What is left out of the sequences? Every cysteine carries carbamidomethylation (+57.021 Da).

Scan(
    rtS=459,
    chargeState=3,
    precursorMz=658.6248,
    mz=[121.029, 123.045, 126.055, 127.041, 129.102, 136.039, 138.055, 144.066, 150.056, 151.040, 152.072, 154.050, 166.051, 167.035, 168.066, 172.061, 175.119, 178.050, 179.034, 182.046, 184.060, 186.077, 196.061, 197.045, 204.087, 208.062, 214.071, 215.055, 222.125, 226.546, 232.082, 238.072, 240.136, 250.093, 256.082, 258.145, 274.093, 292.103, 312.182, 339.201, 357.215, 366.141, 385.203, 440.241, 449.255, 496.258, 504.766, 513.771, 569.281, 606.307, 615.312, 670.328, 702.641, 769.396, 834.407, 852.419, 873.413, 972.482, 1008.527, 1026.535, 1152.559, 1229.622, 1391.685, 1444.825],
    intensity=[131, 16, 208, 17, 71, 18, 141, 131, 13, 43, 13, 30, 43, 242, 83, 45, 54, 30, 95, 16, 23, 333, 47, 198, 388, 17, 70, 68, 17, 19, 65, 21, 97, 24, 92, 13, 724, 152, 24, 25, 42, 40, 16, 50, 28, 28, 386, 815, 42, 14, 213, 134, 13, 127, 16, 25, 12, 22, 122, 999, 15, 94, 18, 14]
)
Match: EKVT(O-HexNAc1Hex1NeuAc2)EQHR
Posterior probability: 0.90
Modifications: O-linked sugar of composition HexNAc1Hex1NeuAc2 on T4 | Calculated monoisotopic mass: 1972.8484 Da | Error: +2.1 ppm | Bond coverage: 7 of 7 | From protein: Insulin-like growth factor-binding protein 2 (IGFBP2, P18065) | Taxon: Homo sapiens | Observed mass: 1972.853 Da
Ions assigned: y1 (175.119), y2 (312.182), y3 (440.241), y4 (569.281), y5 (670.328), y6 (769.396), y6++ (385.203), y7++ (449.255), b2 (258.145), b3 (357.215), b7 (852.419), b2-H2O (240.136), b3-H2O (339.201), b7-H2O (834.407), HexNAc fragment (138.055), HexNAc fragment (144.066), HexNAc-2H2O (168.066), HexNAc-H2O (186.077), HexNAc (204.087), NeuAc-H2O (274.093), NeuAc (292.103), HexHexNAc (366.141), Y0++ (513.771), Y1++ (615.312), Y0 (1026.535), Y1 (1229.622)

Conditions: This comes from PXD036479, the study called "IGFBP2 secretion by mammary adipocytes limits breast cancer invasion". The sample was obtained from Homo sapiens. Recorded for this sample: material: conditioned medium; extract: GFP-trap immunoprecipitation after DTBP cross-linking. Enzymatic digestion was performed using trypsin. Acquired on Q Exactive HF with HCD.